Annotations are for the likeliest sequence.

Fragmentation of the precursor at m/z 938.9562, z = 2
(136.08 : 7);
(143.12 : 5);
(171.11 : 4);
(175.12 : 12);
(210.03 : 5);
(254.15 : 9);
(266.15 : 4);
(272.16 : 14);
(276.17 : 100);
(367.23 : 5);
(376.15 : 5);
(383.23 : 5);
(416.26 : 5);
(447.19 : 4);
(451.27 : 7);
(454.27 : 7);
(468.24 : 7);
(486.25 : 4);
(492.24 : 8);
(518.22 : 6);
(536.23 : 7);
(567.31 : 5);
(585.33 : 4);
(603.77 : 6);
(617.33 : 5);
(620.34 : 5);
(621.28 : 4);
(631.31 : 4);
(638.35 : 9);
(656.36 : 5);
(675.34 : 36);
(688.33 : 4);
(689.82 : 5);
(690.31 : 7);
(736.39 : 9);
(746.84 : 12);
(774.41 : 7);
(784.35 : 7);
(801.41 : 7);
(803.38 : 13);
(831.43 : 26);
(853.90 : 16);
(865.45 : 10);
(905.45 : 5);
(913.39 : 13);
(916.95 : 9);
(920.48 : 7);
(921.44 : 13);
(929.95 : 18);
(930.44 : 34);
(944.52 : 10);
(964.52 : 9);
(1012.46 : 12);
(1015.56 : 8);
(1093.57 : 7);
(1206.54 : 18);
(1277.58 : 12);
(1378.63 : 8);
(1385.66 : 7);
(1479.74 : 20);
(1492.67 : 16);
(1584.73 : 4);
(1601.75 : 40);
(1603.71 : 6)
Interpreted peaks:
175.12	y1+
276.17	y2+
492.24	y4+
621.28	y5+
784.35	y6+
913.39	y7+
1012.46	y8+
1206.54	y9+
603.77	y9++
1277.58	y10+
1378.63	y11+
689.82	y11++
1492.67	y12+
746.84	y12++
803.38	y13++
853.90	y14++
171.11	b2+
272.16	b3+
865.45	b8+
964.52	b9+
1093.57	b10+
1385.66	b12+
1601.75	b14+
254.15	b3-H2O+
367.23	b4-H2O+
1584.73	b14-NH3+
143.12	a2+
929.95	precursor-H2O++
930.44	precursor-NH3++
136.08	imm. Y
690.31	y11++ 13C
Best hit: GITINTAH(cam)VEYETDTR
How sure: 90%
Could also be: none
Formula: C79H125N23O30
Precursor mass error: +0.8 ppm
Cleavages seen: 13 of 15
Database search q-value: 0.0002

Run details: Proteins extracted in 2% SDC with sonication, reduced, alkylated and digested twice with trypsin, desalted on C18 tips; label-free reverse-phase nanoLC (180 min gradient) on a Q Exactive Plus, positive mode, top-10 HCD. Proteins were digested with trypsin. Spectra were acquired by HCD fragmentation.